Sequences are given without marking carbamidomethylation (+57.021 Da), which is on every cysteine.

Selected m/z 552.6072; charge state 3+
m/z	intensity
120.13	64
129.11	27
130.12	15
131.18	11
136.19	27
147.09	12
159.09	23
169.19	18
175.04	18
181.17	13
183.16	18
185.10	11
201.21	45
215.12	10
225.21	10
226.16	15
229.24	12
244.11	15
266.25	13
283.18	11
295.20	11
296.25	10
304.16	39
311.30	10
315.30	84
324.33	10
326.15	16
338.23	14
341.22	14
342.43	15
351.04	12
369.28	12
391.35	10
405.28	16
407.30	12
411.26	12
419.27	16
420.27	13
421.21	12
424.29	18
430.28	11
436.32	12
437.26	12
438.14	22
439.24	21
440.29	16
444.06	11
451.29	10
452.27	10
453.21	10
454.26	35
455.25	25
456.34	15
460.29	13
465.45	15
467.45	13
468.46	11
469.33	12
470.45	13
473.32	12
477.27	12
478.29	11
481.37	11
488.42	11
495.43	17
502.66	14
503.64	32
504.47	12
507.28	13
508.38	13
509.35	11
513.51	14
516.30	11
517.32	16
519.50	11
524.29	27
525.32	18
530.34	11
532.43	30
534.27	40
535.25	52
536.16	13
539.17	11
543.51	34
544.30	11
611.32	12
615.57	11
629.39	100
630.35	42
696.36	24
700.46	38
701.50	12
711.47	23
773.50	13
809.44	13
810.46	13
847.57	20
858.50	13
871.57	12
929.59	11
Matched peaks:
629.39	y5
315.30	y5^2
120.13	imm(F)
630.35	y5 13C
304.16	y2
700.46	y6
532.43	y4
696.36	b6
159.09	b2
711.47	b7-H3PO4
847.57	y7
424.29	y7^2
419.27	y3
405.28	b7^2
465.45	b9-H3PO4^2
341.22	b4-H3PO4
809.44	b7
858.50	b8-H3PO4
701.50	y6 13C
469.33	b5-H3PO4
929.59	b9-H3PO4
Ranked matches:
  SAIS(+79.97)KEIFAPLDER, 85%
  S(+79.97)AISKEIFAPLDER, 10%
Modified residues: phosphorylation on S4
Chemical formula: C70H115N18O26P
Mass error: +1.8 ppm
Intensity explained: 34%
Protein match: Syntaxin-binding protein 6 (STXBP6, Q8NFX7)
Species: Homo sapiens
Precursor neutral mass: 1654.800 Da

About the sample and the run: The sample derives from Homo sapiens. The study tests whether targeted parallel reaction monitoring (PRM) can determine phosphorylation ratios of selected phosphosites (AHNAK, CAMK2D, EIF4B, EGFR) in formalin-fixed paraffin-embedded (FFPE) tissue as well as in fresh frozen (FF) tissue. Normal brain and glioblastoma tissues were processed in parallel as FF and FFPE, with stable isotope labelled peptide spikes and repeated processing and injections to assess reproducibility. Experimental condition: material: fresh frozen brain tissue; clinical group: normal brain. Instrument of acquisition: Orbitrap Fusion Lumos. Expect fragment mass errors of up to 0.5 m/z.